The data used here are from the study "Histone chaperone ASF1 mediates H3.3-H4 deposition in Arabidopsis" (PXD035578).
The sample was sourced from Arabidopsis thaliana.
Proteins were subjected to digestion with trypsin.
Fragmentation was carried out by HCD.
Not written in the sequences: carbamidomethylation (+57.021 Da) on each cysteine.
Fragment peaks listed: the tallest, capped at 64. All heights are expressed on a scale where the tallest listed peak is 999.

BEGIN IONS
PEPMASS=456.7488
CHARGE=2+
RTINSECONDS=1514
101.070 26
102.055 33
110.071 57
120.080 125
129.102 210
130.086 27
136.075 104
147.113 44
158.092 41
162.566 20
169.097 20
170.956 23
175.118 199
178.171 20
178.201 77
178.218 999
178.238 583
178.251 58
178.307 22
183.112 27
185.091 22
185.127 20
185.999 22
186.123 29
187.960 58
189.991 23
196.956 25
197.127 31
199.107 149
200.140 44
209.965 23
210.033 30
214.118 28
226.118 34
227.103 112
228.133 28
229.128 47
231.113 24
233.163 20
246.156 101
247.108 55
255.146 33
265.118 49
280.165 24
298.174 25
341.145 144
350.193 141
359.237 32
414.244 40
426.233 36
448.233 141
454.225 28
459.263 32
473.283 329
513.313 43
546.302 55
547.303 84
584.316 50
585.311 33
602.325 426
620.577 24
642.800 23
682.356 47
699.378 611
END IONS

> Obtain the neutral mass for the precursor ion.
From (m/z − 1.00728) × 2 we get 911.483 Da.

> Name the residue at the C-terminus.
R = arginine.

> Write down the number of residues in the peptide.
Its length is 9 residues.

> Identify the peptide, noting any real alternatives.
GGVPENIAR
Chance of being right: 99%

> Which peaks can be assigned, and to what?
immonium E: 102.055
y1-NH3: 158.092
y1: 175.118
a3: 186.123
b3: 214.118
y2-NH3: 229.128
y2: 246.156
int PEN: 341.145
y6++: 350.193
y3: 359.237
prec-NH3++: 448.233
y4: 473.283
y5-H2O: 584.316
y5: 602.325
y6-NH3: 682.356
y6: 699.378

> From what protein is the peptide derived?
Large ribosomal subunit protein uL16c (rpl16, P56793), residues 107 to 115.

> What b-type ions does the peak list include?
b3.